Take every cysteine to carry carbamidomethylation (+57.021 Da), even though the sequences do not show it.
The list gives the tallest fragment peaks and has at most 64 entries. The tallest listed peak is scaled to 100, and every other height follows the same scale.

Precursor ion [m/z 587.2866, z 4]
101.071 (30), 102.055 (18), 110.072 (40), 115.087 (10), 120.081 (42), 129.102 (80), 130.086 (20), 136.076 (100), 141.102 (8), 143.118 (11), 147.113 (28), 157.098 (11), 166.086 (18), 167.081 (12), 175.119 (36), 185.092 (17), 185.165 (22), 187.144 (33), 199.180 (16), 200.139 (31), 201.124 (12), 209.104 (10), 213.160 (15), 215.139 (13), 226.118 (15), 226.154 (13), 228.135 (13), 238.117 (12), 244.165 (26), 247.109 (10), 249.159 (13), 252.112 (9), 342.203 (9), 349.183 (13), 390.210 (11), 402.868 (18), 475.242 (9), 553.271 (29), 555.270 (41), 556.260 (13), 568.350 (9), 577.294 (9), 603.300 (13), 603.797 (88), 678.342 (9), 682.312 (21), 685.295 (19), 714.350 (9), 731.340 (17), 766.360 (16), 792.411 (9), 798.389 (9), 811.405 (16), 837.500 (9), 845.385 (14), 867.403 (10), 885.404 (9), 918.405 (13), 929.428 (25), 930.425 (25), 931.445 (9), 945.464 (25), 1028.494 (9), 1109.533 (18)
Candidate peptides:
#1 AHSLM[+15.9949]ELSPSAPPGGSPHLDSSR: firm, 99%
Modifications: oxidation on M5
Chemical formula: C98H156N30O35S
Calculated monoisotopic mass: 2345.1070 Da
Share of listed intensity explained: 30%
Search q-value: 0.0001
Source protein: Stromal interaction molecule 1 (STIM1, Q13586)
Order taken from the database: A1-H2, S3-M5, P9-A11, P13-S16, L19-D20
Peak labels:
102.055	Imm-E
110.072	Imm-H
175.119	y1
209.104	b2
349.183	y3
402.868	y12^3
555.270	y11^2
556.260	b5
577.294	y5
603.797	y12^2
685.295	b6
714.350	y6
766.360	y16-17^2
798.389	b7
811.405	y7
867.403	b8-18
885.404	b8
1109.533	y11
Likely also present: VM[+15.9949]QQNLVYYQYHR/3 at m/z 586.62, with b2 247.109, y3 475.242, y4 603.300, y6 929.428, y7 1028.494

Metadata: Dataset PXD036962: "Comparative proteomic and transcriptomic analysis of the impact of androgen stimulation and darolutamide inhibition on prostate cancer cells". Sample from Homo sapiens. Sample conditions: strain: VCaP; material: prostate cancer cell line. Proteolysis: trypsin. Fragment spectra were generated by HCD and measured on Q Exactive Plus.